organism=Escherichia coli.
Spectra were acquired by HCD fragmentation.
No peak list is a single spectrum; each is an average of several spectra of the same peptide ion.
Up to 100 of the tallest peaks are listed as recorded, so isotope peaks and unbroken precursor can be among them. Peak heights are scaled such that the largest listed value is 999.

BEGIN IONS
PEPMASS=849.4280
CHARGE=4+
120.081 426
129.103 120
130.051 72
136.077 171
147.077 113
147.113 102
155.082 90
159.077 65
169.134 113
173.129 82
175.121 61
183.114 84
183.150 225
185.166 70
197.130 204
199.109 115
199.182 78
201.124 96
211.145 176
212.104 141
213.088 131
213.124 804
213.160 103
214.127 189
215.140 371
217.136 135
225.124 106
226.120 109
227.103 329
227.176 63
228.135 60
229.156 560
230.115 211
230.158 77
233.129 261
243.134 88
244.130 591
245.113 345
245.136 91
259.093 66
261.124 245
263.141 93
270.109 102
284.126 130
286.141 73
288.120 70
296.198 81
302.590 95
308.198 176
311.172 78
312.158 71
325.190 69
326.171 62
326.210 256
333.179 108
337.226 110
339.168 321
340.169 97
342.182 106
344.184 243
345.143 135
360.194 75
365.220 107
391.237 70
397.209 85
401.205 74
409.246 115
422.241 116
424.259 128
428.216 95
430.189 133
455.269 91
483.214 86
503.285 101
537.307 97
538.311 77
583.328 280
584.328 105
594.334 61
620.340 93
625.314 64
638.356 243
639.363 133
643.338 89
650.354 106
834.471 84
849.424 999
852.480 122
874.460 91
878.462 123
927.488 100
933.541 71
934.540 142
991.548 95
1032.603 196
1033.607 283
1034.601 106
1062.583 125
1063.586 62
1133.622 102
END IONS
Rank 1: GTEIVAN[+0.9840]AIADSEAFSIAGGGDTLAAIDLFGIADK, 0.90
Mods: deamidation on N7
Formula: C149H236N36O54
Monoisotopic mass: 3393.6828 Da
Explained intensity: 27%
Cleavages seen: 11 of 34
Fragment annotation:
120.08  Imm-F
129.10  y1-H2O
147.11  y1
159.08  b2
244.13  y2-H2O
245.11  y2-NH3
245.14  y2-H2O M+1
270.11  b3-H2O
286.14  internal-VAN[+0.9840]
288.12  b3
326.17  internal-TEI-H2O
333.18  y3
344.18  internal-TEI
401.21  b4
503.29  y5
650.35  y6
849.42  precursor^4+
878.46  y8
991.55  y9
1062.58  y10
1063.59  y10 M+1
1133.62  y11